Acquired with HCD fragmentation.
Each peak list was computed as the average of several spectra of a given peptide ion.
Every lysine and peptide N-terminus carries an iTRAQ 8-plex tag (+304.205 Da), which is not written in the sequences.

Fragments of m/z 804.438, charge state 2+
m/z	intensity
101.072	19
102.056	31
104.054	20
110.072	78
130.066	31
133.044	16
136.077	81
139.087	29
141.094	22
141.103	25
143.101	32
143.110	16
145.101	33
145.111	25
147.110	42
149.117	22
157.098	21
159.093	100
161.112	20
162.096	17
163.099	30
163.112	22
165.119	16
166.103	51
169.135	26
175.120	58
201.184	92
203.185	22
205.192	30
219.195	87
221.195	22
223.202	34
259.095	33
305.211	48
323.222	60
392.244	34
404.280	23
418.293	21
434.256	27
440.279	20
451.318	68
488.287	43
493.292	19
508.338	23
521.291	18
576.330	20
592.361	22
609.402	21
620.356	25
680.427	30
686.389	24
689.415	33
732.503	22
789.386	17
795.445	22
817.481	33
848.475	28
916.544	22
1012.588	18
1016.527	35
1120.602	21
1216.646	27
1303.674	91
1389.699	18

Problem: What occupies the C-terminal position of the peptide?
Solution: It is arginine (R).

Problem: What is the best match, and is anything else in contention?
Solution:
1. STVGAVWDELAR, probability 99%

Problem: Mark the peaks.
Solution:
159.093	imm. W
175.120	y1
305.211	tag ion
488.287	y4
1016.527	y9
392.244	b1
102.056	imm. E
1216.646	y11
592.361	b3
795.445	parent-H2O++
1120.602	b8
493.292	b2
789.386	y6

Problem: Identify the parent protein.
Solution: Ferrochelatase (hemH, P23871), residues 134 to 145.